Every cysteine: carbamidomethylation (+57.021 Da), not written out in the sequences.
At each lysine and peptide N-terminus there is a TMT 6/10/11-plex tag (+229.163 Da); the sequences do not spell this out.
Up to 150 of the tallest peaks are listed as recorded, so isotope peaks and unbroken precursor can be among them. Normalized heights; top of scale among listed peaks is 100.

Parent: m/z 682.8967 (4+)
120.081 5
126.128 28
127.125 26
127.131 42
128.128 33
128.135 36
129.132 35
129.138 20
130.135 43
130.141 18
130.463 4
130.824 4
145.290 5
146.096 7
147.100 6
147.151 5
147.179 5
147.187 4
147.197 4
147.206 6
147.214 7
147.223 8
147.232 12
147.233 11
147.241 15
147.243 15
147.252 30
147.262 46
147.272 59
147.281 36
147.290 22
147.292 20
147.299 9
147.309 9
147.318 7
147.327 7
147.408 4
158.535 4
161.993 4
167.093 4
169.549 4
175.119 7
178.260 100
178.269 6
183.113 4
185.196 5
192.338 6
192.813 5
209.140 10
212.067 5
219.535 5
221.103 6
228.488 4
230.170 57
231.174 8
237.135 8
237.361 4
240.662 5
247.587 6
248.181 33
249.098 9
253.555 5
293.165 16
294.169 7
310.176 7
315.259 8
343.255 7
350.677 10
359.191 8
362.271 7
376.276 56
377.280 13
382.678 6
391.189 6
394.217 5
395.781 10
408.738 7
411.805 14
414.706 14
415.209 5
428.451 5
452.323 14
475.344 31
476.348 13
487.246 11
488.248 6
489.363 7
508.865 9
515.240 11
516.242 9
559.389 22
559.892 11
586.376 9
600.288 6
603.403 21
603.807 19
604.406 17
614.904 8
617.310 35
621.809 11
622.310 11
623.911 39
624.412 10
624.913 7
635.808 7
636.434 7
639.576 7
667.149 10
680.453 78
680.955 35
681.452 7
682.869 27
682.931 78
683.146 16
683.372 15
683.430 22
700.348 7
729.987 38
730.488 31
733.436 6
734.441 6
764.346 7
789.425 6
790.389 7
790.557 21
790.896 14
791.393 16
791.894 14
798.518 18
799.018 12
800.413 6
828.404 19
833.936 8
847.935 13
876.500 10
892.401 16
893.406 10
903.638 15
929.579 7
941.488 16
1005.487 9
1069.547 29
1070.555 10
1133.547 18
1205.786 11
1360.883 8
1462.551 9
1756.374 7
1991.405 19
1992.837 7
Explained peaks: y1 +K at 376.276; y3 +GK at 790.557; y3++ at 395.781; y4 +I at 903.638; y4++ at 452.323; y5++ +L at 508.865; y6++ +T at 559.389; y7++ +E at 623.911; y8++ +I at 680.453; y9++ +V at 729.987; y10++ +H at 798.518; b4 at 617.310; b5 +M(+15.99) at 764.346; b6 +Q at 892.401; b7 +L at 1005.487; b8 +Q at 1133.547; b9++ +H at 635.808; y7-H2O++ at 614.904; b4-NH3 at 600.288; b5-CH4SO at 700.348; b6-CH4SO at 828.404; b7-CH4SO at 941.488; b8-CH4SO at 1069.547; whole tag at 230.170; tag reporter at 126.128; tag reporter at 127.125; tag reporter at 127.131; tag reporter at 128.128; tag reporter at 128.135; tag reporter at 129.132; tag reporter at 129.138; tag reporter at 130.135; tag reporter at 130.141; whole tag M+1 at 231.174; y1 M+1 at 377.280; y6++ M+1 at 559.892; y7++ M+1 at 624.412; y7++ M+2 at 624.913; y8++ M+1 at 680.955; y8++ M+2 at 681.452; y9++ M+1 at 730.488; y10++ M+1 at 799.018; b6 M+1 at 893.406; b8-CH4SO M+1 at 1070.555
Assignment: GTNDM(+15.99)QLQHVIETLIGKK, secure, 99%
Modifications: oxidation on M5
Chemical formula: C111[13C]12H209N28[15N]3O35S
Calculated mass: 2727.5562 Da
Matched intensity: 44%
Protein match: T-complex protein 1 subunit epsilon (Cct5, G3H7K5)
Species: Cricetulus griseus

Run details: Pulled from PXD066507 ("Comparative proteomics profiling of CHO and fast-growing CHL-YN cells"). Sample from Cricetulus griseus. Sample details: tmt channels: CHO-K1-IgG cells, CHL-YN-IgG cells, lung tissue (triplicates); fraction: 23. The protein sample was treated with trypsin for digestion. MS/MS on Orbitrap Fusion Lumos, fragmentation by HCD.